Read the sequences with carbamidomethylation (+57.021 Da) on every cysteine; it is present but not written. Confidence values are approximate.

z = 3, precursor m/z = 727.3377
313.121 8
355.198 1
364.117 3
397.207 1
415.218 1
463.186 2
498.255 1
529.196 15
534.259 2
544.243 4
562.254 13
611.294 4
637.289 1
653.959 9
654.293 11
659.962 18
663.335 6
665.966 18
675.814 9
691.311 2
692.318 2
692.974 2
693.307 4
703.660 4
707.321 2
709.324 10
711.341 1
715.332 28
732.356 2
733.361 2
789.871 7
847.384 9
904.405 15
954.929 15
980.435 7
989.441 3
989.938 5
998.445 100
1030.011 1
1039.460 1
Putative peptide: ALSTNDDIETACRPFQEGR (secure, 99%)
Mods: only the fixed ones; Chemical formula: C89H142N28O34S; Matched intensity: 56%; Cleavages seen: 10 of 18; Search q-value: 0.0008; Precursor neutral mass: 2178.991 Da
Explained peaks:
313.121 8 ?
355.198 1 b4-18
364.117 3 ?
397.207 1 ?
415.218 1 internal-IETA
463.186 2 ?
498.255 1 ?
529.196 15 ?
534.259 2 ?
544.243 4 ?
562.254 13 ?
611.294 4 y10^2+
637.289 1 ?
653.959 9 ?
654.293 11 ?
659.962 18 ?
663.335 6 ?
665.966 18 y17^3+
675.814 9 y11^2+
691.311 2 ?
692.318 2 ?
692.974 2 ?
693.307 4 ?
703.660 4 y18^3+
707.321 2 ?
709.324 10 ?
711.341 1 ?
715.332 28 ?
732.356 2 y12^2+
733.361 2 y6
789.871 7 y13^2+
847.384 9 y14^2+
904.405 15 y15^2+
954.929 15 y16^2+
980.435 7 ?
989.441 3 y17-18^2+
989.938 5 y17-17^2+
998.445 100 y17^2+
1030.011 1 ?
1039.460 1 ?

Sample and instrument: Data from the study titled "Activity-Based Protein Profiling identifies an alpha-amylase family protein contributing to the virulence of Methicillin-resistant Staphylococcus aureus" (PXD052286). Species of origin: Staphylococcus aureus. Live cells labelled with biotinylated probes (2 µM) or DMSO, lysed in RIPA, streptavidin enrichment, on-bead trypsin digestion, C18 cleanup; nanoLC C18 60 min gradient, Orbitrap Exploris 480 DDA Top20; Proteome Discoverer 2.5. Experimental condition: strain: USA300 JE2; material: cells; medium: tryptic soy agar with 100 mM MgCl2; time: 24 h growth; extract: streptavidin enrichment of probe-labelled proteins. Digest: trypsin. The experiment used CID for fragmentation.